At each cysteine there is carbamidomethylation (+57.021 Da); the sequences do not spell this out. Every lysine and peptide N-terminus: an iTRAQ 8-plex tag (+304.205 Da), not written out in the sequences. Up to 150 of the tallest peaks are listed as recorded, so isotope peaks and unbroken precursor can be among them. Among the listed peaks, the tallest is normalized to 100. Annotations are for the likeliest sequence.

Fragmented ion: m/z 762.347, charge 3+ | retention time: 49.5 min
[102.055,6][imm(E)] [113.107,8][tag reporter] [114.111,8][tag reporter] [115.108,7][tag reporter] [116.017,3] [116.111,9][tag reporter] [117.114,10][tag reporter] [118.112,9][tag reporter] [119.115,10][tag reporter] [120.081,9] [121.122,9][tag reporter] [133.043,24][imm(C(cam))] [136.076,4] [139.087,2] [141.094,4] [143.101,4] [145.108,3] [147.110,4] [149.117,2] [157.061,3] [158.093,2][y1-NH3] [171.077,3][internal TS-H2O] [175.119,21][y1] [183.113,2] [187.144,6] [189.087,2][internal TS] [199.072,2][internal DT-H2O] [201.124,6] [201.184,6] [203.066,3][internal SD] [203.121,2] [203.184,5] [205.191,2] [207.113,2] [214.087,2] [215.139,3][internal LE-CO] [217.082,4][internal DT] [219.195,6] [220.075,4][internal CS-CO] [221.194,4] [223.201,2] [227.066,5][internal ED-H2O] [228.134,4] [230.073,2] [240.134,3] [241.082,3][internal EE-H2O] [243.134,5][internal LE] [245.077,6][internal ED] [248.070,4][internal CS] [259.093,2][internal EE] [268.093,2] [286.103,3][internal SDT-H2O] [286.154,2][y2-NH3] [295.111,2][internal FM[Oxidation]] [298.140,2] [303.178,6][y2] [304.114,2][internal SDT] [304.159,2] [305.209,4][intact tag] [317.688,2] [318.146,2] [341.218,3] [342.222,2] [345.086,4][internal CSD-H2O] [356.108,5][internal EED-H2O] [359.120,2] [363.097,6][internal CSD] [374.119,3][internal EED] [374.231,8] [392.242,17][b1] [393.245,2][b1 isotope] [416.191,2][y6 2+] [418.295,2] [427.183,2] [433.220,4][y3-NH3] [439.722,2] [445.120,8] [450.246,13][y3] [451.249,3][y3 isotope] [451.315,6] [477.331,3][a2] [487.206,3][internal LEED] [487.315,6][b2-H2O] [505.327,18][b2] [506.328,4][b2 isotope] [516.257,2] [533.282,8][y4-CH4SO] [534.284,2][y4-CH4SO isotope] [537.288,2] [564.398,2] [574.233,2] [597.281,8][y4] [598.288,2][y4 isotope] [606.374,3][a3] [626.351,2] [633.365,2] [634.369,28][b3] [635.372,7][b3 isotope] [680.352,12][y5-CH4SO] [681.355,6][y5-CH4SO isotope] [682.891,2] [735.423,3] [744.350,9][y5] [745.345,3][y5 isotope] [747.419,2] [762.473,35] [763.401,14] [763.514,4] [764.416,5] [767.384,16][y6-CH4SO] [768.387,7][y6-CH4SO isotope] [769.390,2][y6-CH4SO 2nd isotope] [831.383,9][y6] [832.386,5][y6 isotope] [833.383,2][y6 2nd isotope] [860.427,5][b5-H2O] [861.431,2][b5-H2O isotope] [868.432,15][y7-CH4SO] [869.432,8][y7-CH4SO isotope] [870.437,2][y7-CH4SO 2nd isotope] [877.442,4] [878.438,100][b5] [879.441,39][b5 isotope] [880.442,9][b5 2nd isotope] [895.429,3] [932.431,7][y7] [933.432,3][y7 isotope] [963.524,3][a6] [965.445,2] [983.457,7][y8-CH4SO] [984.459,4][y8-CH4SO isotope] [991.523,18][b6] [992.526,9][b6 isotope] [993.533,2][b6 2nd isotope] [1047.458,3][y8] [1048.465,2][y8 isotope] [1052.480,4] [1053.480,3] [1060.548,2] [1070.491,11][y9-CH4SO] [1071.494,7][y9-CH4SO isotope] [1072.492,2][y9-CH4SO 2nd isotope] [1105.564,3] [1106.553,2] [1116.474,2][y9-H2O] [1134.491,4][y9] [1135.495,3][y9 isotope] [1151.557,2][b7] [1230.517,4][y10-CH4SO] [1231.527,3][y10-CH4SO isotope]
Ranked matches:
#1 SLEEDICSDTSFM[Oxidation]FQR	0.99
Calculated monoisotopic mass: 2284.0295 Da
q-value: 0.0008
Observed mass: 2284.019 Da
Residues the ladder does not order: E4-D5

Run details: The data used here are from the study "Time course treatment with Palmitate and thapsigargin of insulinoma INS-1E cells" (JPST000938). The sample is from Rattus rattus. Sample conditions: material: INS-1E insulinoma cells; strain: INS-1E. The peptides come from proteins digested with trypsin. Instrument used: LTQ Orbitrap Velos. Fragmentation used: HCD.